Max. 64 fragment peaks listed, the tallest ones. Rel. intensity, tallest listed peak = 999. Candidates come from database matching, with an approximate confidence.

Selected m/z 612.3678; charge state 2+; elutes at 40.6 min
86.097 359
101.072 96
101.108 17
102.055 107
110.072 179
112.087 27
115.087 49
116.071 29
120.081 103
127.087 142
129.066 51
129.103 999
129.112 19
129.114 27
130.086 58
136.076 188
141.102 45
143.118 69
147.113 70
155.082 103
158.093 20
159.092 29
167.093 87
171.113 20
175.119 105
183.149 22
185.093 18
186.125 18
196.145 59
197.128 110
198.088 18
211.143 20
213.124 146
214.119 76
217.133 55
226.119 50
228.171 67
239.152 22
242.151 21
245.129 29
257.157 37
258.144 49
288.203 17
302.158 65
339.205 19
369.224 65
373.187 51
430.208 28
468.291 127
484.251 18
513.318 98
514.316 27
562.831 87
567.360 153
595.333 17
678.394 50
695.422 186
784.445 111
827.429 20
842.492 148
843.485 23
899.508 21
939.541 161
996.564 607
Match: VKGPFQVVRPP
Estimated probability: 0.99
Mods: none | Elemental formula: C58H94N16O13 | Bond coverage: 10 of 10 | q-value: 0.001 | Cleavage: one end was not made by the enzyme
Peak labels: 101.07 [immonium Q], 101.11 [immonium K], 112.09 [immonium R-NH3], 116.07 [y1], 120.08 [immonium F], 129.11 [immonium R], 211.14 [b2-NH3], 213.12 [y2], 228.17 [b2], 369.22 [y3], 373.19 [internal PFQ], 430.21 [internal GPFQ], 468.29 [y4], 562.83 [y10++], 567.36 [y5], 678.39 [y6-NH3], 695.42 [y6], 842.49 [y7], 939.54 [y8], 996.56 [y9]

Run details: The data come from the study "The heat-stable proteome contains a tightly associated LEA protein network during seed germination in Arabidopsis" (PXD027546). This sample is of Arabidopsis thaliana origin. Experimental condition: strain: Col-0; genotype: wild type; extract: heat-stable protein fraction. Enzymatic digestion was performed using trypsin. Spectra were acquired by HCD fragmentation; the instrument was Q Exactive HF.